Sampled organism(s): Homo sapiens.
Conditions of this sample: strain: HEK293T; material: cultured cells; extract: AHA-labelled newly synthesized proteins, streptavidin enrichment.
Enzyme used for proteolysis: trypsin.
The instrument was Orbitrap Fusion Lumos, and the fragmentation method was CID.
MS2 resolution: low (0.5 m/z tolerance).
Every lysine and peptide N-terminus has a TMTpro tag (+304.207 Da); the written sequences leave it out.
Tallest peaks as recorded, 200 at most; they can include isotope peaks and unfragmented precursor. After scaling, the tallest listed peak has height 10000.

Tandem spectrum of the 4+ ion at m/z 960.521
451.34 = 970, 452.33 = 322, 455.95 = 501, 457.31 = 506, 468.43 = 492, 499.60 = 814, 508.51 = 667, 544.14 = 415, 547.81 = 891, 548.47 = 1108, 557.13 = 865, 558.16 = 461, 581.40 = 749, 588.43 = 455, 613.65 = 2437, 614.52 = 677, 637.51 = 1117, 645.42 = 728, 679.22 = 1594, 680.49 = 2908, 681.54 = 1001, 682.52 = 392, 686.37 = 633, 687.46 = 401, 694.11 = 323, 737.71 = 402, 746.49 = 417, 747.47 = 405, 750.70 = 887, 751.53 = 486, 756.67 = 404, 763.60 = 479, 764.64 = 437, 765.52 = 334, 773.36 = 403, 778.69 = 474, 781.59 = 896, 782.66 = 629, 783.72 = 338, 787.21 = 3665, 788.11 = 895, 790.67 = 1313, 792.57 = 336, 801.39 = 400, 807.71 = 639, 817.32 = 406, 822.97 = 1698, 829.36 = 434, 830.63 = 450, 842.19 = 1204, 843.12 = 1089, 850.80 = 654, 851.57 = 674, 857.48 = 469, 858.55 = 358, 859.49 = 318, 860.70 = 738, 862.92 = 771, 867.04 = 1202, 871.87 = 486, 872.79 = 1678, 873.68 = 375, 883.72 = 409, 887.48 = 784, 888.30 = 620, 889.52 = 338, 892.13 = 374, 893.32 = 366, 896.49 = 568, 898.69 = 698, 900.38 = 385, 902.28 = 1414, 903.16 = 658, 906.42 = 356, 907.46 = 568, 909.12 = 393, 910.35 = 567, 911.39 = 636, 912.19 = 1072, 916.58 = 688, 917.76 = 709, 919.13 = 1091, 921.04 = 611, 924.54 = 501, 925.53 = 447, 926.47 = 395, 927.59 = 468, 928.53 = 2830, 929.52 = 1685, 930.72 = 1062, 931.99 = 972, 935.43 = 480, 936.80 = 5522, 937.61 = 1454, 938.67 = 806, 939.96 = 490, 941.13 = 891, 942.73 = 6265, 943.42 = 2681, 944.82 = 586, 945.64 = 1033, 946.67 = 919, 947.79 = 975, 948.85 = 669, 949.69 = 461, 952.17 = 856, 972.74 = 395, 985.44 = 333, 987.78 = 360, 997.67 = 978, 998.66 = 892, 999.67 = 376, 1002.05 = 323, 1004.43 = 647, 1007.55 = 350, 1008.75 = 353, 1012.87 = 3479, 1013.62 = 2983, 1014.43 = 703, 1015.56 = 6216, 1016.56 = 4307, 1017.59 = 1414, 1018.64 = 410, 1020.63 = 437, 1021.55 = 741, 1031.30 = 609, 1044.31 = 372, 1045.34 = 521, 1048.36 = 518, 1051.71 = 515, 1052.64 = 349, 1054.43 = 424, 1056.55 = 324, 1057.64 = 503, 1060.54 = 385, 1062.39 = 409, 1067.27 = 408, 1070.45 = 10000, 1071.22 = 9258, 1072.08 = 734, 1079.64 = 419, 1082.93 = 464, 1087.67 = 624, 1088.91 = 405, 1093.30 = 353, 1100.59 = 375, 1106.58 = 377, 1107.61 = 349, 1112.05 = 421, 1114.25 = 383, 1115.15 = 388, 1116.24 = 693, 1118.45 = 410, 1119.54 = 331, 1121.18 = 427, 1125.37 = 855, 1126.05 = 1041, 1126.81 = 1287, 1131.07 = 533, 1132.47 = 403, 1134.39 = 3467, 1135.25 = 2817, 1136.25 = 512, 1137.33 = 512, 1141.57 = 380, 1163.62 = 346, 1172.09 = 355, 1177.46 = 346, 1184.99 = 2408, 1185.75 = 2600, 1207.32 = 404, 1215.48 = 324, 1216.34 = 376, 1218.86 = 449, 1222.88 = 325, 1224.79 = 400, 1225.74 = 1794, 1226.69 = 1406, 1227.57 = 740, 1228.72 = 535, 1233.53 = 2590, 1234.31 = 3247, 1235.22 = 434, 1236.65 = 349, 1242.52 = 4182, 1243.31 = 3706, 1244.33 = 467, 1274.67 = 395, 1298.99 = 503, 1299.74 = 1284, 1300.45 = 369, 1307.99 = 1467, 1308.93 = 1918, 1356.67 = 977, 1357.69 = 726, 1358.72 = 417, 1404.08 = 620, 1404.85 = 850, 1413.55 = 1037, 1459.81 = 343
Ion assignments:
y1 +K: 451.34
y2 +H: 588.43
y3 +G: 645.42
y4 +T: 746.49
y7 +DIL: 1087.67
y15 2+: 1012.87
y16 2+ +D: 1070.45
y17 2+ +Q: 1134.39
y18 2+ +T: 1184.99
y19 2+ +D: 1242.52
y20 2+ +M: 1307.99
b2 +YL: 581.40
b3 +V: 680.49
b4 +T: 781.59
b5 +F: 928.53
b6 +S: 1015.56
b8 +PL: 1225.74
b9 +M: 1356.67
b11 2+ +DT: 787.21
b6-H2O: 997.67
y8 2+ or y14 3+: 637.51
y10 2+ or y17-H2O 3+: 750.70
y1 isotope: 452.33
b3 isotope: 681.54
b5 isotope: 929.52
b6 isotope: 1016.56
b8 isotope: 1226.69
b9 isotope: 1357.69
Likeliest peptide: YLVTFSPLMDTQDDPQAIIIWDILTGHK, probability 99%
Modified residues: only the fixed ones
Elemental formula: C165[13C]14H278N36[15N]4O50S
Calculated monoisotopic mass: 3838.0512 Da
Matched intensity: 30%
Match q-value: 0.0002
Protein: Eukaryotic translation initiation factor 3 subunit B (EIF3B, P55884)
Residues: 387-414
Species: Homo sapiens
Order not shown by the fragments: Y1-L2, P7-L8, D14-W21, D22-L24